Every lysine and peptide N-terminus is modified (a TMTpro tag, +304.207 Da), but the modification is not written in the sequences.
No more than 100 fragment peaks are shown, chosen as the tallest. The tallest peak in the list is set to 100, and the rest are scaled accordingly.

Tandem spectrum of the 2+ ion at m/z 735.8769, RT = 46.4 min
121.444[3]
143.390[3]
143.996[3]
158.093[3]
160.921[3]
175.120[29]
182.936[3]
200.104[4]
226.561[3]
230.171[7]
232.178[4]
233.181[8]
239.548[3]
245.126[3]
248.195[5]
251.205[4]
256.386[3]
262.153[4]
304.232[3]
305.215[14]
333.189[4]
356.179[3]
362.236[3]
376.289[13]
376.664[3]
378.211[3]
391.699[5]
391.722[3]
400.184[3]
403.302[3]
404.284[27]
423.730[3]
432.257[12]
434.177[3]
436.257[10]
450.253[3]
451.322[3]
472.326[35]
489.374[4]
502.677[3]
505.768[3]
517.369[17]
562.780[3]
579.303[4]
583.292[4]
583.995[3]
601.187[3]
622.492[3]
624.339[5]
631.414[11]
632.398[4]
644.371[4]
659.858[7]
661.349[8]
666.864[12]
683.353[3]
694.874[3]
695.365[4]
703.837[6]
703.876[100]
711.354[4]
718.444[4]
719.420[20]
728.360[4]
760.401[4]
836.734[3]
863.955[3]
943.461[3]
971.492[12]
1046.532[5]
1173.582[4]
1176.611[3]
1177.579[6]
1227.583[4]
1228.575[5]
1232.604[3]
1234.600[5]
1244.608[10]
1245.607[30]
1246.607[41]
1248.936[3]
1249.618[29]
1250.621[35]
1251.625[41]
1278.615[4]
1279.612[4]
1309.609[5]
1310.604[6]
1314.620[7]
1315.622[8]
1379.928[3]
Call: MM(ox)QAQEAVSR
Conf.: probable, 85%
Alternative assignments: M(ox)MQAQEAVSR - unlikely, 5%
PTMs: oxidation on M2
Chemical formula: C53[13C]7H104N16[15N]2O20S2
Monoisotopic mass: 1469.7291 Da
Explained intensity: 28%
Marked peaks for the first candidate:
y(1)-17 158.093
y(1) 175.120
y(2)-17 245.126
y(2) 262.153
whole tag 305.215
y(4) 432.257
b(1) 436.257
b(2) 583.292
a(3) 683.353
p-64(2+) 703.876
b(3) 711.354
y(7) 760.401
y(9)-64 971.492
b(7)-64 1046.532
b(9)-18 1278.615
b(9)-17 1279.612

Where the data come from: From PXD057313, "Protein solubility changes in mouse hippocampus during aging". Taxon: Mus musculus. Experimental condition: run type: fraction series; material: hippocampus; fraction: 40. Proteins were digested with trypsin. MS instrument: Orbitrap Exploris 480 | fragmentation: HCD.